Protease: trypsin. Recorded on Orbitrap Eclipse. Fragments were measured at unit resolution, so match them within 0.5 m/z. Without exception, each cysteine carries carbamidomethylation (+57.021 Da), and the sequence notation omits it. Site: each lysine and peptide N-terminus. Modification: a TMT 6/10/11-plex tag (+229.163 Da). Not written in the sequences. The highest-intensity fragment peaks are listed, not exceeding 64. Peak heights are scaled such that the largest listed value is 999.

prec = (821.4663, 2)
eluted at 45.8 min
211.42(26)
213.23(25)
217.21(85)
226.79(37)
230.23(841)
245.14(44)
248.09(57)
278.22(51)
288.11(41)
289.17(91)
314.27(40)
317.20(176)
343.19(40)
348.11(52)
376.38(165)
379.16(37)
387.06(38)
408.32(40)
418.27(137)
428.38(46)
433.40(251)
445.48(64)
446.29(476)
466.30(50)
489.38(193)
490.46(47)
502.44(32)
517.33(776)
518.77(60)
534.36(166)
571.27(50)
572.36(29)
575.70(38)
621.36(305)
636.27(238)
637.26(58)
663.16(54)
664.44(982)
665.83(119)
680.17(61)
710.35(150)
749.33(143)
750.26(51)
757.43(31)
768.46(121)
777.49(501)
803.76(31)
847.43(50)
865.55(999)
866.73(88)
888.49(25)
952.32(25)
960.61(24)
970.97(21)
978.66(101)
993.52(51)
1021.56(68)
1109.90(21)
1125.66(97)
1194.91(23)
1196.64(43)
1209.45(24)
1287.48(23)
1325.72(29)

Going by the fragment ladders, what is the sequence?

The 2+ precursor ion, m/z 821.4663, has neutral mass 1640.918 Da.

y series, C-terminal residue first, counted from water plus a proton (19.018):
y1 376.38: +357.36 = K(+229.16)
y3 534.36: +157.98 = maybe A + S, or G + T; order not shown
y4 621.36: +87.00 = S
y5 768.46: +147.10 = F
y6 865.55: +97.09 = P
y7 978.66: +113.11 = L/I
y8 1125.66: +147.00 = F
y9 1196.64: +70.98 = A
y10 1325.72: +129.08 = E
Delta mass, final y ion to intact peptide (MH+): 316.21 = S with the terminal +229.16

b ions read from the N-terminal end; the starting point is a proton (1.007):
b1 317.20: +316.19 = S with the terminal +229.16
b2 446.29: +129.09 = E
b3 517.33: +71.04 = A
b4 664.44: +147.11 = F
b5 777.49: +113.05 = L/I
b7 1021.56: +244.07 = maybe D + E, or F + P, or L/I + M, or M(+15.99) + P; order not shown

The steps fix SEAFLPFS[gap 157.98]K, where a mass stands for residues that they leave open. L is written for L/I.

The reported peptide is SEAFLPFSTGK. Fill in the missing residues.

Gap 157.98 -> TG (158.069)
Calculated mass 1640.918 Da; observed 1640.918 Da.

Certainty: almost certain
Annotated peaks:
y1 +K: 376.38
y3 +TG: 534.36
y4 +S: 621.36
y5 +F: 768.46
y6 +P: 865.55
y7 +L: 978.66
y8 +F: 1125.66
y9 +A: 1196.64
y10 +E: 1325.72
b1 +S: 317.20
b2 +E: 446.29
b3 +A: 517.33
b4 +F: 664.44
b5 +L: 777.49
b7 +PF: 1021.56
y7-H2O: 960.61
b2-H2O: 428.38
a1: 289.17
a2: 418.27
a3: 489.38
a4: 636.27
y2 or y6 2+: 433.40
y6 13C: 866.73